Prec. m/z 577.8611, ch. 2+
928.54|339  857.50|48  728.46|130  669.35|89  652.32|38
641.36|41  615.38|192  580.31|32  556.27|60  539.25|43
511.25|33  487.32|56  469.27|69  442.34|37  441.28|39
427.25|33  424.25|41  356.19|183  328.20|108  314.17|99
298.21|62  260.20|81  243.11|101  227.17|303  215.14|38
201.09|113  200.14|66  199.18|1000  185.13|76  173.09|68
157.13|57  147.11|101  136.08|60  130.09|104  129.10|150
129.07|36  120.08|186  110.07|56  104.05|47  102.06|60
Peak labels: 147.11 = y1, 260.20 = y2, 487.32 = y4, 615.38 = y6, 728.46 = y7, 857.50 = y8, 928.54 = y9, 227.17 = b2, 298.21 = b3, 427.25 = b4, 129.10 = y1-H2O, 130.09 = y1-NH3, 199.18 = a2, 129.07 = int GA, 157.13 = int IA-CO, 173.09 = int AE-CO, 185.13 = int IA, 201.09 = int AE, 243.11 = int GAN, 314.17 = int IAE, 356.19 = int LGAN, 102.06 = Imm-E
Possible sequences:
1) IIAELGANIIK (99%)
Mods: none
Error: +0.5 ppm
Cleavages seen: 7 of 10
Source protein: Autoinducer 2 aldolase (HMPREF9195_00530, A0AA87NNM2)
Neutral mass: 1153.708 Da
Order not fixed by the main ion series: G6-A7, N8-I9

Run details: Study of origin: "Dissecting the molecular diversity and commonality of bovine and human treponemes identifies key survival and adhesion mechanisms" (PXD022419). The sample: material: cell pellet. The digest was prepared with trypsin. Mass spectrometer used: Q Exactive.